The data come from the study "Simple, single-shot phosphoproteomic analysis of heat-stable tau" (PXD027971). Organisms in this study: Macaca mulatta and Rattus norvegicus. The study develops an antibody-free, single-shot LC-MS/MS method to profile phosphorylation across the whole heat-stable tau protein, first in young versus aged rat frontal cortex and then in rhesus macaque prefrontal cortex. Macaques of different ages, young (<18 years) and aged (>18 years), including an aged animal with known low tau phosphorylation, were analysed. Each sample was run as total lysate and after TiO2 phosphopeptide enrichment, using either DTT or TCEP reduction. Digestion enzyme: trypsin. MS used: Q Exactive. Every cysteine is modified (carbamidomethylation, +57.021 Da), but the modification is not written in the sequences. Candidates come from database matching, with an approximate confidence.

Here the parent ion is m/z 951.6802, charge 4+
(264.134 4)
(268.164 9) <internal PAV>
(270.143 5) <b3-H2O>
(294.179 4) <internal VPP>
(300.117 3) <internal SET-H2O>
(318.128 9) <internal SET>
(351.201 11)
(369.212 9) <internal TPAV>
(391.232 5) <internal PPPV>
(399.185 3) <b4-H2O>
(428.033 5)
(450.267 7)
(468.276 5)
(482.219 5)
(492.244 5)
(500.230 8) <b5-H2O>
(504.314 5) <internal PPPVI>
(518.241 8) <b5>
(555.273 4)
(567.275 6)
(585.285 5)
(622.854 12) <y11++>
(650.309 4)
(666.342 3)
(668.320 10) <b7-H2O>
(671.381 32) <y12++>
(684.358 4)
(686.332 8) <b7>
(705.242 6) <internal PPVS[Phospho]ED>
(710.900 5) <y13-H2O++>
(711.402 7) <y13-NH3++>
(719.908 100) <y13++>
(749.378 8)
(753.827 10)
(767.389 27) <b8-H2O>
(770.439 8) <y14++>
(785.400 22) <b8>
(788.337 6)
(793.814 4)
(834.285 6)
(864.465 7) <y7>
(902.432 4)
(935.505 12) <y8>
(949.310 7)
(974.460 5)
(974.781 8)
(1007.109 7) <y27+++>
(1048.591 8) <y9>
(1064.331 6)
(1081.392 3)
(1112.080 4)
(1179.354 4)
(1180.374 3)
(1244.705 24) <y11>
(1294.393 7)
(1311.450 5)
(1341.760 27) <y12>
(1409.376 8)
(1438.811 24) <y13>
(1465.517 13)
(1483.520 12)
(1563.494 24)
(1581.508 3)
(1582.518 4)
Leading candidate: TVSETPAVPPVS[Phospho]EDEDDDDDATPPPVIAPRPEHTK
Estimated probability: 0.85
Modifications: phosphorylation on S12
Mass error: -4.8 ppm
Explained intensity: 65%
Bonds covered: 10 of 34
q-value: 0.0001
Protein match: Serine/threonine-protein kinase PAK 1 (Pak1, P35465)
Taxon: Rattus norvegicus
Order not shown by the fragments: T1-T5, P6-A7, P9-A21, P25-V26, P29-K35